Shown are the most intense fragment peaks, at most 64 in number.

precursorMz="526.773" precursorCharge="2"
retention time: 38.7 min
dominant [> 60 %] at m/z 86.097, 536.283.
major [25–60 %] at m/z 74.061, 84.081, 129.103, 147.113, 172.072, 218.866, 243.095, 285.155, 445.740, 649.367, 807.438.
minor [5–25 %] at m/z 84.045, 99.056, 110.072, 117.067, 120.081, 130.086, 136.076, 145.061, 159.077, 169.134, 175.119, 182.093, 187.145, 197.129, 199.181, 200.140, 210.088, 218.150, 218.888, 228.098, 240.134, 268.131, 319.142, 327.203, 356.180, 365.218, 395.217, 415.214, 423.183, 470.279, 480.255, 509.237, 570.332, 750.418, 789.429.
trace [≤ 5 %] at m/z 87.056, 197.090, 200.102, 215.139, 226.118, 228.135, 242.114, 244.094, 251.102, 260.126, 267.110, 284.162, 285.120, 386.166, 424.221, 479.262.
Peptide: GSTGTLGNFAK
Est. probability: 0.99
Modified residues: none
Elemental formula: C45H73N13O16
Matched intensity: 67%
Bond coverage: 9 of 10
Protein: Small ribosomal subunit protein uS5 (RpS2, P31009)
Organism: Drosophila melanogaster
Assigned peaks:
74.061  imm(T)
84.081  imm(K-NH3)
86.097  imm(L/I)
87.056  imm(N)
117.067  a2
120.081  imm(F)
129.103  y1-H2O
130.086  y1-NH3
145.061  b2
147.113  y1
159.077  internal TG
172.072  internal GN
187.145  internal TL-CO
197.129  internal TL-H2O
200.140  y2-H2O
215.139  internal TL
218.150  y2
228.098  b3-H2O
242.114  internal TGT-H2O
260.126  internal TGT
285.120  b4-H2O
285.155  internal LGN
319.142  internal GNF
365.218  y3
386.166  b5-H2O
395.217  y8-H2O 2+
445.740  y9-H2O 2+
479.262  y4
536.283  y5
649.367  y6
750.418  y7
789.429  y8-H2O
807.438  y8

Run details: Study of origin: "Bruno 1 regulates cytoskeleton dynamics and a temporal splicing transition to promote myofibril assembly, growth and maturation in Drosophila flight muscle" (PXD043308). The sample was taken from Drosophila melanogaster. Sample conditions: material: flight muscle. Proteins were digested with trypsin. Fragment spectra were generated by HCD and measured on Q Exactive HF.